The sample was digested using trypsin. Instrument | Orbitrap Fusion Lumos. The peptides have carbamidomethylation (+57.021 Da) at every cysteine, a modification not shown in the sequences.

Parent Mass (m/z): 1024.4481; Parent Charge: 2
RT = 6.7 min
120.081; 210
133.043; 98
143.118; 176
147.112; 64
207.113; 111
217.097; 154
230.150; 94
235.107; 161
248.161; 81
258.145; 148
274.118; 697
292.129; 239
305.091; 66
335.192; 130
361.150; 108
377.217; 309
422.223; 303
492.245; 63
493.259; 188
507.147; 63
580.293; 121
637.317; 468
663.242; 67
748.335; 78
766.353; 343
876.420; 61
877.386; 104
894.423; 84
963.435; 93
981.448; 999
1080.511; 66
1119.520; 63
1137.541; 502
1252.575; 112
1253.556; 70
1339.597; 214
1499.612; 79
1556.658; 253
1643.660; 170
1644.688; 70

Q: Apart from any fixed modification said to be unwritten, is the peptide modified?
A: No, there is none to report.

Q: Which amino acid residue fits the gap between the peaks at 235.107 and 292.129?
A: The spacing comes out at 57.022. That corresponds to glycine (G), residue mass 57.021.

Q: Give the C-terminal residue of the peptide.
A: It is lysine (K).

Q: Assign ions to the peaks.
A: 147.112 is y1 | 248.161 is y2 | 335.192 is y3 | 422.223 is y4 | 493.259 is y5 | 580.293 is y6 | 637.317 is y7 | 766.353 is y8 | 894.423 is y9 | 981.448 is y10 | 1080.511 is y11 | 1137.541 is y12 | 1252.575 is y13 | 1339.597 is y14 | 1499.612 is y15 | 1556.658 is y16 | 1643.660 is y17 | 235.107 is b2 | 292.129 is b3 | 492.245 is b5 | 230.150 is y2-H2O | 748.335 is y8-H2O | 876.420 is y9-H2O | 877.386 is y9-NH3 | 963.435 is y10-H2O | 1119.520 is y12-H2O | 217.097 is b2-H2O | 274.118 is b3-H2O | 207.113 is a2 | 258.145 is int SGI | 305.091 is int SGC | 120.081 is imm. F | 133.043 is imm. C(cam)

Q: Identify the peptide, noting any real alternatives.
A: {"FSGISGCSDGVSQEGSASSTK": "very high, 99%"}

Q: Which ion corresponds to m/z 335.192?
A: At m/z 335.192: y3, corresponding to the last 3 residues (STK), charge 1+.

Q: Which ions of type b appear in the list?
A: b2, b3 and b5.